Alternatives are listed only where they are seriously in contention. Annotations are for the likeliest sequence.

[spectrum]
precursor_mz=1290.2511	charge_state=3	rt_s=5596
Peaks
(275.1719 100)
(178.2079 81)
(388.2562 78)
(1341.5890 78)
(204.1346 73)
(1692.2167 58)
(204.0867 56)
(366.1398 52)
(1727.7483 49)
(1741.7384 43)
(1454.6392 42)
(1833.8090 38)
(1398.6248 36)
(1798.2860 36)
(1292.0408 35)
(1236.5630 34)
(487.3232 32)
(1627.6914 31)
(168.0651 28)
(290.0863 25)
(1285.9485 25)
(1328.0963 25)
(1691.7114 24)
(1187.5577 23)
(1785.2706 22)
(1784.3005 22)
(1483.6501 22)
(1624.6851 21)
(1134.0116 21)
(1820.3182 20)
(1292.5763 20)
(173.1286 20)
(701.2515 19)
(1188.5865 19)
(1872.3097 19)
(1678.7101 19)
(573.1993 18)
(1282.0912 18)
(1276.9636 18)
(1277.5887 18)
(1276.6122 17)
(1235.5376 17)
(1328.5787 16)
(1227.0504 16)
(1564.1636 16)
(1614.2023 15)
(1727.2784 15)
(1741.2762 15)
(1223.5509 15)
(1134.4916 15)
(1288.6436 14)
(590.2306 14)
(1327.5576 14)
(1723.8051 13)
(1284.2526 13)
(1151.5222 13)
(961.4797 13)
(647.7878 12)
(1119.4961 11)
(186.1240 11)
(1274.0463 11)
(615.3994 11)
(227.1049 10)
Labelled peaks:
| m/z | ion |
|---|---|
| 204.1346 | y2 |
| 275.1719 | y3 |
| 388.2562 | y4 |
| 487.3232 | y5 |
| 961.4797 | y9 |
| 1187.5577 | y11 |
| 1288.6436 | y12 |
| 1784.3005 | y29^2 |
| 1223.5509 | y30^3 |
| 1235.5376 | b10 |
| 1398.6248 | b11 |
| 1624.6851 | b13 |
| 1723.8051 | b14 |
| 1341.5890 | b21^2 |
| 1454.6392 | b23^2 |
| 1627.6914 | b26^2 |
| 1691.7114 | b27^2 |
| 1741.2762 | b28^2 |
| 186.1240 | y2-H2O |
| 1227.0504 | y21-H2O^2 |
| 173.1286 | a2 |
| 1284.2526 | parent-H2O^3 |
| 573.1993 | internal PEGC(cam)E |
| 1692.2167 | b27^2 M+1 |
Top candidate: SITC(cam)SENRTWYPEVPRC(cam)EWETPEGC(cam)EQVLAGK
Posterior probability: 90%
Could also be: none
Molecular formula: C165H250N46O56S3 | Share of listed intensity explained: 45% | Bond coverage: 14 of 31 | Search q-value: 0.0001 | Measured neutral mass: 3867.731 Da | Order not shown by the fragments: S1-I2, C4-W10, P12-E13, P15-E20, P22-E23, G24-E26, G31-K32

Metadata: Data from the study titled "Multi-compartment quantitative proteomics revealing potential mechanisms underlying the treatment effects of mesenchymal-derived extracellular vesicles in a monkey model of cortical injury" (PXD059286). Source species: Macaca mulatta. Sample details: material: depleted plasma; health: cortical injury of primary motor cortex; time: 14 days after injury (before second infusion). The digesting enzyme was trypsin. Fragmentation by HCD; spectra measured on Orbitrap Fusion Lumos.